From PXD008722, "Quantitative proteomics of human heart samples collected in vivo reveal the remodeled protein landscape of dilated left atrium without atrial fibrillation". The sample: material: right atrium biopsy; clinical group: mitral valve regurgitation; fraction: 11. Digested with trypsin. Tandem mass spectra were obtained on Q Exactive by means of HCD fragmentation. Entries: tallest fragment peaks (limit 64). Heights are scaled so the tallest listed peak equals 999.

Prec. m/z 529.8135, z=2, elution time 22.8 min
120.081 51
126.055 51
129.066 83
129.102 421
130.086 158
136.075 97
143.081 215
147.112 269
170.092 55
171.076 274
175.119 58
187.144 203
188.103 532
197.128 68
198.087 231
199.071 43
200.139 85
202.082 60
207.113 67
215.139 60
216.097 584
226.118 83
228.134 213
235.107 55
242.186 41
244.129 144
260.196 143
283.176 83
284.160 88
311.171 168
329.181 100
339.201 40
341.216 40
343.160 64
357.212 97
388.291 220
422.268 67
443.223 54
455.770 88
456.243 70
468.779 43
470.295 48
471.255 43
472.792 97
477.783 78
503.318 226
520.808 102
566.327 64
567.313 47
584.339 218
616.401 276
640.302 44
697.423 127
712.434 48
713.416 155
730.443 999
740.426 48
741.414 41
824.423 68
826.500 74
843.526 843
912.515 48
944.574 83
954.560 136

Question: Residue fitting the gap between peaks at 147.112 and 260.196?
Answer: The separation is 113.084, consistent with leucine or isoleucine (L/I) at residue mass 113.084.

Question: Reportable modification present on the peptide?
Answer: Nope.

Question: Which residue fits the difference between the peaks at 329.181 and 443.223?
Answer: The distance between the peaks is 114.042, which fits the residue mass of asparagine (N), 114.043.

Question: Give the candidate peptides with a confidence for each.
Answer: NTLNIDKLK
Assignment confidence: confident, 99%
Alternatives: none

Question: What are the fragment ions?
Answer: y1 = 147.112; y2 = 260.196; y3 = 388.291; y4 = 503.318; y5 = 616.401; y6 = 730.443; y7 = 843.526; y7(2+) = 422.268; y8 = 944.574; y8(2+) = 472.792; b2 = 216.097; b3 = 329.181; b4 = 443.223; b8 = 912.515; y1-H2O = 129.102; y1-NH3 = 130.086; y2-H2O = 242.186; y6-H2O = 712.434; y6-NH3 = 713.416; y6-NH3(2+) = 357.212; y7-NH3 = 826.500; b2-H2O = 198.087; b2-NH3 = 199.071; b3-H2O = 311.171; a2 = 188.103; parent-H2O(2+) = 520.808; internal-TL-CO = 187.144; internal-TL-H2O = 197.128; internal-LN-CO = 200.139; internal-TL = 215.139; internal-LN = 228.134; internal-DK = 244.129; internal-LNI = 341.216; internal-NID = 343.160; internal-LNID = 456.243; internal-IDKL = 470.295; internal-NIDK = 471.255

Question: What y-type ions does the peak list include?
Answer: y1, y2, y3, y4, y5, y6, y7 and y8.

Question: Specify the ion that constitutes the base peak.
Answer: Assignment for m/z 730.443: y6, i.e. the last 6 residues (NIDKLK), charge 1+.